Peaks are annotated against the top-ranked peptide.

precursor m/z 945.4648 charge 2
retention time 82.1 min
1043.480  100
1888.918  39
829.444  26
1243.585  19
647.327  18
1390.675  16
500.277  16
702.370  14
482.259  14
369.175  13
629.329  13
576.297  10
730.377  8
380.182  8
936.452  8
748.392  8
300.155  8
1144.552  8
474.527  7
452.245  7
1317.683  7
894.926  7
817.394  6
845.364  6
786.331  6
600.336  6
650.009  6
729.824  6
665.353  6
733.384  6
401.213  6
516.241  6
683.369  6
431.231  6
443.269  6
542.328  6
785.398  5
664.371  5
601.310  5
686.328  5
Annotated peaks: 542.328 y5; 702.370 y6; 817.394 y7; 1043.480 y9; 1243.585 y11; 1390.675 y12; 300.155 b3; 500.277 b5; 647.327 b6; 748.392 b7; 369.175 b4-H2O; 482.259 b5-H2O; 629.329 b6-H2O; 730.377 b7-H2O; 829.444 b8-H2O; 936.452 prec-H2O(2+)
Peptide: DALSLFTVPEDC(+57.02)PIGQK - 0.99
PTMs: carbamidomethylation on C12
Error: -4.8 ppm
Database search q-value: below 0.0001
Source protein: AMP deaminase (AMPD3, E1BA23)
Position in protein: 46-62
Taxon: Bos taurus
Observed mass: 1888.915 Da

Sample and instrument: Organism(s): Bos taurus. Conditions of this sample: material: pool of 4 embryos; time: 4-6 cell stage. The protein sample was treated with trypsin for digestion. The instrument was timsTOF.